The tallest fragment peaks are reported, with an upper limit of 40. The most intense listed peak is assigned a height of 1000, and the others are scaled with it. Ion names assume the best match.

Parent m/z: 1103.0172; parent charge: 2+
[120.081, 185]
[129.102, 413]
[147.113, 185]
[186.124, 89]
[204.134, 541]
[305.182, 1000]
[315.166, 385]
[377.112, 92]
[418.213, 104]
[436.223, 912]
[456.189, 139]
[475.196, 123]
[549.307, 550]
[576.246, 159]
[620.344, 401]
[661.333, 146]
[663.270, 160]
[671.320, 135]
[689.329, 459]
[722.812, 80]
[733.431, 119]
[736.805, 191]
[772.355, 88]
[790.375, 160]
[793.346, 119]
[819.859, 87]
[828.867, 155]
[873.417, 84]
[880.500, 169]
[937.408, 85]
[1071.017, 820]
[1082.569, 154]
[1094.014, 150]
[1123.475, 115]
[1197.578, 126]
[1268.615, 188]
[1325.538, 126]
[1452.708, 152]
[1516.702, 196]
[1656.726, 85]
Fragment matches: imm(F) 120.081; y1-H2O 129.102; y1 147.113; y2-H2O 186.124; y2 204.134; y3 305.182; b3 315.166; internal-DC(cam)T 377.112; y4-H2O 418.213; y4 436.223; b4 475.196; y5 549.307; b5 576.246; y6 620.344; a6 661.333; b12++ 663.270; b6-H2O 671.320; b6 689.329; y7 733.431; b13++ 736.805; b7 790.375; b14++ 793.346; b15-H2O++ 819.859; b15++ 828.867; b8-CH4SO 873.417; y8 880.500; b8 937.408; prec-CH4SO++ 1071.017; prec-H2O++ 1094.014; b10 1123.475; y11 1197.578; y12 1268.615; b12 1325.538; y14-CH4SO 1452.708; y14 1516.702; b15 1656.726
Likeliest peptide: KADC(cam)TITM(ox)ADSDFLALMTGK
Conf.: very strong, 99%
Modified residues: carbamidomethylation on C4 and oxidation on M8
Calculated mass: 2204.0163 Da
Intensity explained: 95%
Bonds covered: 16 of 19
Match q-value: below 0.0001
From protein: Sterol carrier protein 2 (SCP2, P22307)
Position in protein: 492-511
Neutral mass: 2204.020 Da
Order not fixed by the main ion series: K1-D3, S11-D12

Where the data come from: Organisms in this study: Homo sapiens and Mus musculus. Enzyme: trypsin. Measured on Q Exactive (HCD).